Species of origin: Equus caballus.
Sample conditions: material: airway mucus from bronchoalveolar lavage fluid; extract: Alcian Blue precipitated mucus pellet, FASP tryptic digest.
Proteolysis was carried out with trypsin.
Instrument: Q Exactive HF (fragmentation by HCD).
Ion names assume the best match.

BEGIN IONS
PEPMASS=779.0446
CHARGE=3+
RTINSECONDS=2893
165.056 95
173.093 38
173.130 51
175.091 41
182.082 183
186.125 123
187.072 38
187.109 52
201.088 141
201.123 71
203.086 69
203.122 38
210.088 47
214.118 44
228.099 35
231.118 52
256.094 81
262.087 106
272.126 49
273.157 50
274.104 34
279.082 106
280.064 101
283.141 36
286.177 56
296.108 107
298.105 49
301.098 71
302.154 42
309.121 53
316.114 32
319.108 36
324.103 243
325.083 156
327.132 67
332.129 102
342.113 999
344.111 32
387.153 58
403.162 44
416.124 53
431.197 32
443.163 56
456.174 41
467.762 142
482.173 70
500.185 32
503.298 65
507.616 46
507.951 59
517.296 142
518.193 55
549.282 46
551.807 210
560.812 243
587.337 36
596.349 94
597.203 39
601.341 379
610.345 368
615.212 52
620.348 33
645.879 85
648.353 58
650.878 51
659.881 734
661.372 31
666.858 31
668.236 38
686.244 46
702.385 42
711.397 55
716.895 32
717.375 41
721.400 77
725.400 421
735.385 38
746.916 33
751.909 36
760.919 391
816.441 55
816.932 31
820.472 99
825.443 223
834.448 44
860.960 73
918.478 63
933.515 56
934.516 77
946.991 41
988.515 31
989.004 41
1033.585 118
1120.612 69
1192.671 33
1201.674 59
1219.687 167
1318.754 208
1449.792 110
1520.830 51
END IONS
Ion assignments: 182.08 (y1 +Y); 342.11 (y2 +C[+57.0215]); 443.16 (y3 +T); 500.19 (y4 +G); 615.21 (y5 +D); 686.24 (y6 +A); 201.12 (b2 +LS); 721.40 (b7); 820.47 (b8 +V); 934.52 (b9 +N); 467.76 (b9++); 1033.59 (b10 +V); 517.30 (b10++); 1120.61 (b11 +S); 560.81 (b11++); 1219.69 (b12 +V); 610.35 (b12++); 1318.75 (b13 +V); 659.88 (b13++); 1449.79 (b14 +M); 725.40 (b14++); 1520.83 (b15 +A); 760.92 (b15++); 825.44 (b16++ +E); 860.96 (b17++ +A); 918.48 (b18++ +D); 946.99 (b19++ +G); 324.10 (y2-H2O); 482.17 (y4-H2O); 597.20 (y5-H2O); 668.24 (y6-H2O); 551.81 (b11-H2O++); 1201.67 (b12-H2O); 601.34 (b12-H2O++); 650.88 (b13-H2O++); 716.90 (b14-NH3++); 751.91 (b15-H2O++); 816.44 (b16-H2O++); 816.93 (b16-NH3++); 989.00 (b20-NH3++); 173.13 (a2); 173.09 (int AE-CO); 175.09 (int MA-CO); 186.13 (int GK); 187.07 (int AD); 187.11 (int VS); 201.09 (int AE); 203.09 (int MA); 203.12 (int VM-CO); 214.12 (int VN); 231.12 (int VM); 256.09 (int DGT-H2O); 262.09 (int TC[+57.0215]); 272.13 (int AEA); 273.16 (int SGK); 274.10 (int DGT); 286.18 (int VSV); 298.11 (int EAD-H2O); 301.10 (int GTC[+57.0215]-H2O); 302.15 (int VMA); 316.11 (int EAD); 319.11 (int GTC[+57.0215]); 332.13 (int MAE); 387.15 (int AEAD); 431.20 (int VMAE); 549.28 (int PTHVN); 648.35 (int PTHVNV)
Best hit: LSGKPTHVNVSVVMAEADGTC[+57.0215]Y 0.99
PTMs: carbamidomethylation on C21
Precursor mass error: +5.8 ppm
Matched intensity: 81%
Bonds covered: 16 of 21
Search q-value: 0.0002
Measured neutral mass: 2334.112 Da